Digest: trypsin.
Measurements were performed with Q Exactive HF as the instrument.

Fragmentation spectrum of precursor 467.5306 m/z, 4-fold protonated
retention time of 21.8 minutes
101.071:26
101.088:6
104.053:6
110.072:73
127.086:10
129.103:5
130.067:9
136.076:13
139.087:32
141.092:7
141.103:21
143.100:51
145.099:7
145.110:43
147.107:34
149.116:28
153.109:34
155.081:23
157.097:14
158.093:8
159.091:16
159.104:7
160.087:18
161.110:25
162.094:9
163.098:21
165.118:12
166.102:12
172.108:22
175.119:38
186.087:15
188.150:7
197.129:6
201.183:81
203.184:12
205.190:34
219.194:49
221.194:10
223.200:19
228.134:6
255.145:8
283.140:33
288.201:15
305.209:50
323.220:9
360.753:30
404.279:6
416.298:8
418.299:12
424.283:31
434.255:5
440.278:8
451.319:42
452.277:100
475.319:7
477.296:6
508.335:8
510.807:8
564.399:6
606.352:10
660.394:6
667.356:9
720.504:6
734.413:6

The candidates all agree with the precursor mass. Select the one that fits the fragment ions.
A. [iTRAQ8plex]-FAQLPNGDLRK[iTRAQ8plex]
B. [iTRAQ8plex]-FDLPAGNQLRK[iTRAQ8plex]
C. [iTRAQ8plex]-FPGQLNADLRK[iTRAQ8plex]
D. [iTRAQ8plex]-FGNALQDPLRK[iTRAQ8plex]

C, namely [iTRAQ8plex]-FPGQLNADLRK[iTRAQ8plex]. In terms of matched b and y ions, the counts are 4 for A, 4 for B, 7 for C and 4 for D.

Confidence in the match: very high, 99%
Identified fragments: imm. Q = 101.071; whole tag = 305.209; y3++ = 360.753; a1+ = 424.283; y1+ = 451.319; b1+ = 452.277; y6++ = 510.807; b3+ = 606.352; y3+ = 720.504; b4+ = 734.413